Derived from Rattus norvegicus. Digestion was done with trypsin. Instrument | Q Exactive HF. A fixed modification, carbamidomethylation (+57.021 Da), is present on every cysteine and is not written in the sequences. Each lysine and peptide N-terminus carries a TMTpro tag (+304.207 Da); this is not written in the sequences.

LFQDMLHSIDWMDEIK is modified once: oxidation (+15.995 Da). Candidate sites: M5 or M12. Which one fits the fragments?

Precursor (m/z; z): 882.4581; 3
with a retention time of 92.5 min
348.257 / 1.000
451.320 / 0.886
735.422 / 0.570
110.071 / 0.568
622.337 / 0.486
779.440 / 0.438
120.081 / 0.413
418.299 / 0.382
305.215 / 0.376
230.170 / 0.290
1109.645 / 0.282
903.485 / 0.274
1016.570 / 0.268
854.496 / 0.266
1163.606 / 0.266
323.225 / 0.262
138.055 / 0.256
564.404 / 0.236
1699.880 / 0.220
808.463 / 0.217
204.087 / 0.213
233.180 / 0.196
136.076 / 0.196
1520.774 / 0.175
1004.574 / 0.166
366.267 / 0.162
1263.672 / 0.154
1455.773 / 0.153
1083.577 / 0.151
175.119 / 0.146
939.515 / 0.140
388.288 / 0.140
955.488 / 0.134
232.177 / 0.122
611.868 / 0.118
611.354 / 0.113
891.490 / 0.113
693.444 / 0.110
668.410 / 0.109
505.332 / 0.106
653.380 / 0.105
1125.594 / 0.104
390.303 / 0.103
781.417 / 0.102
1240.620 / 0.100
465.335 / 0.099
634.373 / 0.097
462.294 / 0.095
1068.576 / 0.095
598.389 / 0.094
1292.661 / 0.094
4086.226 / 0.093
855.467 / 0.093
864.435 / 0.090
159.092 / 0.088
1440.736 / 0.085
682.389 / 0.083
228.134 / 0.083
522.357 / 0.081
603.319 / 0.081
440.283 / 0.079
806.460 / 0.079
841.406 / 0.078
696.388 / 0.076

The site is M5: LFQDM(+15.99)LHSIDWMDEIK. A modification at M5 accounts for y5+ at 939.515, b5+ at 955.488 and b10+ at 1520.774, whereas one at M12 does not.

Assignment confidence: confident, 99%
Annotated peaks: y1+ at 451.320, y2+ at 564.404, y3+ at 693.444, y5+ at 939.515, y6+ at 1125.594, y7+ at 1240.620, y9+ at 1440.736, b1+ at 418.299, b5+ at 955.488, b6+ at 1068.576, b7++ at 603.319, b8+ at 1292.661, b10+ at 1520.774, b5-CH4SO+ at 891.490, b6-CH4SO+ at 1004.574, a1+ at 390.303, H immonium at 110.071, F immonium at 120.081, W immonium at 159.092, whole tag at 305.215